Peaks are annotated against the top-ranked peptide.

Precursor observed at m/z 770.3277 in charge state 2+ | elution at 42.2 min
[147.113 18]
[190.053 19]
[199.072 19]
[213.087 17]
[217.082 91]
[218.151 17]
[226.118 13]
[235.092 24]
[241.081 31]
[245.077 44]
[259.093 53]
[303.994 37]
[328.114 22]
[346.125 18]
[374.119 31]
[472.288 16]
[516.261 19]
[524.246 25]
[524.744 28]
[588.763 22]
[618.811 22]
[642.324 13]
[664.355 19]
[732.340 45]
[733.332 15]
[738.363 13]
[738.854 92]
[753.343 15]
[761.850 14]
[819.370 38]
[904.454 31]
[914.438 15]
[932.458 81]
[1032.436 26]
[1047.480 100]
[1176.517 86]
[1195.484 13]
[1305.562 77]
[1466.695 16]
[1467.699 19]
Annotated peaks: 235.09 is y2, 516.26 is b4, 732.34 is b6, 819.37 is b7, 932.46 is b8, 1047.48 is b9, 524.25 is b9 2+, 1176.52 is b10, 588.76 is b10 2+, 1305.56 is b11, 217.08 is y2-H2O, 346.13 is y3-H2O, 914.44 is b8-H2O, 904.45 is a8, 241.08 is internal EE-H2O, 245.08 is internal DE, 259.09 is internal EE, 374.12 is internal DEE, 524.74 is b9 2+ 13C
Rank 1: LRMDSESLDEEES
Certainty: 99%
Elemental formula: C60H98N16O29S
Calculated mass: 1538.6406 Da
Precursor error: +0.1 ppm
Share of listed intensity explained: 65%
Neutral mass: 1538.641 Da
Residues the ladder does not order: L1-D4, S5-E6, E12-S13

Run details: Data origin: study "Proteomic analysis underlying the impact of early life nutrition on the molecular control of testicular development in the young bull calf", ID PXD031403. Sample source (organism): Bos taurus. Sample conditions: material: testes parenchyma. Proteolysis was carried out with trypsin. Instrument: Q Exactive (fragmentation by HCD).